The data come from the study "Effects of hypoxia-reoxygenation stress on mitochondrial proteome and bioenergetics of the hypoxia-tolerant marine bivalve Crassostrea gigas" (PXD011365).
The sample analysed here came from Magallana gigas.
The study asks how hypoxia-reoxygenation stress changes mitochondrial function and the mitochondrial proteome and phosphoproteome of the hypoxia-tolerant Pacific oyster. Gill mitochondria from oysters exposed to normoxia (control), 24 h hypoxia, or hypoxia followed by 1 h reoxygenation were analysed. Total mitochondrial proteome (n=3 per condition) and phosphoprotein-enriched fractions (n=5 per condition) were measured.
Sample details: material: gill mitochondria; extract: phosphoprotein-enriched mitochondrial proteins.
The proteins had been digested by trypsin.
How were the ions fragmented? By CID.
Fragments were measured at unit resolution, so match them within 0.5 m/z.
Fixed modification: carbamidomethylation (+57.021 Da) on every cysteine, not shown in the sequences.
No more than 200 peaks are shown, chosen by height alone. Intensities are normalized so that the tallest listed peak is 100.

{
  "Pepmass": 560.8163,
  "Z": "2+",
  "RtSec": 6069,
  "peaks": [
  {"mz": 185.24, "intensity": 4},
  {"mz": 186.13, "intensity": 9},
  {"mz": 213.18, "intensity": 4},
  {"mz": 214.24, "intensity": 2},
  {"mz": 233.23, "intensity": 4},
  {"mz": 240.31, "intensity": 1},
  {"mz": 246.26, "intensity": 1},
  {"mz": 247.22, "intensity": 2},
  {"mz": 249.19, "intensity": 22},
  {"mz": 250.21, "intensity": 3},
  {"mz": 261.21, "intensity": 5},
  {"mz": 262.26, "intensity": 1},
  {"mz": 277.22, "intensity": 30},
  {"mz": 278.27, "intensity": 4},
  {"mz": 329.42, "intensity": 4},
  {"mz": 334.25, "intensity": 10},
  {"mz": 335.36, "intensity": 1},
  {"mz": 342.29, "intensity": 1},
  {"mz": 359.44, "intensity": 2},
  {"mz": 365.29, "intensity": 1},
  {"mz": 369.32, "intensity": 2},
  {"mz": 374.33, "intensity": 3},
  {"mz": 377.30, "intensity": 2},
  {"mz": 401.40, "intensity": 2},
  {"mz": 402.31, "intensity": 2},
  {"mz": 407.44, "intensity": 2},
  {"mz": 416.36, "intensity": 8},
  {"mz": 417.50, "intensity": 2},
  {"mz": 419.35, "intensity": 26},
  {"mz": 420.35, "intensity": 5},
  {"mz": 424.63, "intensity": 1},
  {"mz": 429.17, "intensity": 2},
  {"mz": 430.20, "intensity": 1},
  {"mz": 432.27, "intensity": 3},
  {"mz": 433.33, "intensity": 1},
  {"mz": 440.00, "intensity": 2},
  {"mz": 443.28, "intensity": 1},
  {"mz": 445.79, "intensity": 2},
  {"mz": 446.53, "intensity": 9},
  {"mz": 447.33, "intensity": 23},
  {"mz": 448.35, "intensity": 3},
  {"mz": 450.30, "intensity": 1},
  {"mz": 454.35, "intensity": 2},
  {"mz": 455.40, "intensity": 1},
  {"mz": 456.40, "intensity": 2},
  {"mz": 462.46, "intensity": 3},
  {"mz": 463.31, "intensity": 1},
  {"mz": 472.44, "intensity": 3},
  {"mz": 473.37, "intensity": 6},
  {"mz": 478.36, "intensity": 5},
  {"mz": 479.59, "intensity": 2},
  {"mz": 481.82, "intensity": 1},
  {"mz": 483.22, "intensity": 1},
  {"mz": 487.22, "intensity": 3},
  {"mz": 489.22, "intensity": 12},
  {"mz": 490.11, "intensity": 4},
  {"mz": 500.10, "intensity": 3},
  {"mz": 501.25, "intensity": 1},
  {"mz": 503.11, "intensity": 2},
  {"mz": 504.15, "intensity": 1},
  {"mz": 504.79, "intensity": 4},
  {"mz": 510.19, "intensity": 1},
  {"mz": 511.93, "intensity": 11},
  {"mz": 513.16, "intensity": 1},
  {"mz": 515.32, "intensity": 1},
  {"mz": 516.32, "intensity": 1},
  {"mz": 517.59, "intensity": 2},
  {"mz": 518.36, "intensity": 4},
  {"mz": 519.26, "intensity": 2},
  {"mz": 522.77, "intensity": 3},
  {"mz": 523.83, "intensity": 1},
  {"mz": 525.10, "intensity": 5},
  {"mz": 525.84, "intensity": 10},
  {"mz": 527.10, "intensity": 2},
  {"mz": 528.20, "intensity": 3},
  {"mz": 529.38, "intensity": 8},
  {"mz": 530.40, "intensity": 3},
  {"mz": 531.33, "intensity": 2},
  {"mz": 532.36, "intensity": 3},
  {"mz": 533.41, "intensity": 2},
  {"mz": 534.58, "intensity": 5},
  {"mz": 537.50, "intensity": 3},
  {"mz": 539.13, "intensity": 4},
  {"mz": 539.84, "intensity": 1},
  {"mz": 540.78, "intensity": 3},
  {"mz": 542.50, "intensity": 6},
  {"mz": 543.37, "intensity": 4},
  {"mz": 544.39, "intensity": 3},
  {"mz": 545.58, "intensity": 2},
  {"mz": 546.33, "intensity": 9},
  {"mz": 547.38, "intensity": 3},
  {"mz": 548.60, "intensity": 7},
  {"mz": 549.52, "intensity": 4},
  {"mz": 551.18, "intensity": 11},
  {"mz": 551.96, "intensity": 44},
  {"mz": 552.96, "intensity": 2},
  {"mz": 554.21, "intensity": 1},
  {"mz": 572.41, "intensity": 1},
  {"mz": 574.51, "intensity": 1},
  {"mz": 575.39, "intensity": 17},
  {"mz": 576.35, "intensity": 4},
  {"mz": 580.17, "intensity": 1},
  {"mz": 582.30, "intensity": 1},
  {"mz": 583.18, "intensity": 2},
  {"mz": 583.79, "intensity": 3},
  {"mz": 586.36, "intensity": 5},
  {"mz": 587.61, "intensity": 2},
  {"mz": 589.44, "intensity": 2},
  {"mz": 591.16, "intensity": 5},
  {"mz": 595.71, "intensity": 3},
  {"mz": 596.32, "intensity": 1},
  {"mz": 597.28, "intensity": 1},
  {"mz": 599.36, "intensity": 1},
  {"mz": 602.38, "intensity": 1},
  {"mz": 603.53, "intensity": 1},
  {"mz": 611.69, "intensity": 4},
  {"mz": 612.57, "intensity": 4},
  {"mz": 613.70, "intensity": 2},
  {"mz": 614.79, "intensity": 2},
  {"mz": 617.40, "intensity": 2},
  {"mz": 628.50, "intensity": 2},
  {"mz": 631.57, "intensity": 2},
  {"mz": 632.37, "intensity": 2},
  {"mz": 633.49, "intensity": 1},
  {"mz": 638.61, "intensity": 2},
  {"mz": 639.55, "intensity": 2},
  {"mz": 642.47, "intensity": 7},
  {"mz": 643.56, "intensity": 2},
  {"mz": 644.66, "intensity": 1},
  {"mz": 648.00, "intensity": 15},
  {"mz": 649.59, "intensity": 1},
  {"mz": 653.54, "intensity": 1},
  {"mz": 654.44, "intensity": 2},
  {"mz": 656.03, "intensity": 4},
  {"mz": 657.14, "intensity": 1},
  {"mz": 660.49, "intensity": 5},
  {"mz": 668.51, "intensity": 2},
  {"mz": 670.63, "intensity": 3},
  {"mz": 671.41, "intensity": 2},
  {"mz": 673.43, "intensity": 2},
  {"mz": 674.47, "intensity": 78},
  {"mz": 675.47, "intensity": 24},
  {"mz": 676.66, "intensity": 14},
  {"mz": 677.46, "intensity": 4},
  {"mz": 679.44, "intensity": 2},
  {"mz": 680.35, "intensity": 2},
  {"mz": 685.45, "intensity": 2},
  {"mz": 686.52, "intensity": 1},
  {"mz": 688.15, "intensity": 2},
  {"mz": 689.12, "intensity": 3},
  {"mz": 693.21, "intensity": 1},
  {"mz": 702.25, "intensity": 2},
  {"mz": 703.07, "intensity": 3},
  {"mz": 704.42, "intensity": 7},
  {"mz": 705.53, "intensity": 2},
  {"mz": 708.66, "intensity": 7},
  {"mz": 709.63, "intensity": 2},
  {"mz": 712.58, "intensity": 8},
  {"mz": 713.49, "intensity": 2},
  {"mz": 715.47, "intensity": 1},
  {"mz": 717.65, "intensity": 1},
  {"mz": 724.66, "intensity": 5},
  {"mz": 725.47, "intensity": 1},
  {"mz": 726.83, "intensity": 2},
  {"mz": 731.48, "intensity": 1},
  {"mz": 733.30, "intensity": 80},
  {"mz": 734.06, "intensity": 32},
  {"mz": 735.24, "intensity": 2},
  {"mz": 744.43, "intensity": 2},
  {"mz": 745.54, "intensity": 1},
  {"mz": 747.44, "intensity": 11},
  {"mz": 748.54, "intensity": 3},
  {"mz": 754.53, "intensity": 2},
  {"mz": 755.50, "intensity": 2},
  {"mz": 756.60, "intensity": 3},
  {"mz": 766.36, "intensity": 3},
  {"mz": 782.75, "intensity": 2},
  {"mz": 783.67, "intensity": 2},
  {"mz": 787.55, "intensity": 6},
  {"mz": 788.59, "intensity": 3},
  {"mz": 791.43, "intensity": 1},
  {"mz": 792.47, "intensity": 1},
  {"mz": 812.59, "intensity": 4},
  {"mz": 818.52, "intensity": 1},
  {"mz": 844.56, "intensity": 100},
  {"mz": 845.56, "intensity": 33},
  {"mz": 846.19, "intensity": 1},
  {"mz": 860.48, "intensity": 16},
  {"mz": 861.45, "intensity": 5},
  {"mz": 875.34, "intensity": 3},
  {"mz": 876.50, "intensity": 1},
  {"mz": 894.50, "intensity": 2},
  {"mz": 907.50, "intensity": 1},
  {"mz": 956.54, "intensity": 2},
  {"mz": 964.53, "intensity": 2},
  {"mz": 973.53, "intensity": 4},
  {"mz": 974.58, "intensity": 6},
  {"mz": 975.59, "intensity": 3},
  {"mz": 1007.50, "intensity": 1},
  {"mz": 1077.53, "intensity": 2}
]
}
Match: FEGIVESLVK [0.99]
Mods: none
Theoretical neutral mass: 1119.6176 Da
Share of listed intensity explained: 44%
Bonds covered: 7 of 9
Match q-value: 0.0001
Neutral mass: 1119.618 Da
Stretches of unproven order: F1-E2, L8-V9
Ions assigned: a2 = 249.19, b2 = 277.22, b3 = 334.25, y3 = 359.44, a4 = 419.35, y4 = 446.53, b4 = 447.33, b4 M+1 = 448.35, b5-NH3 = 529.38, b5-NH3 M+1 = 530.40, b5 = 546.33, b5 M+1 = 547.38, parent-H2O 2+ = 551.96, y5 = 575.39, y5 M+1 = 576.35, y6 = 674.47, b6 = 675.47, b6 M+1 = 676.66, b7-H2O = 744.43, y7 = 787.55, y7 M+1 = 788.59, y8 = 844.56, y8 M+1 = 845.56, b9 = 974.58, b9 M+1 = 975.59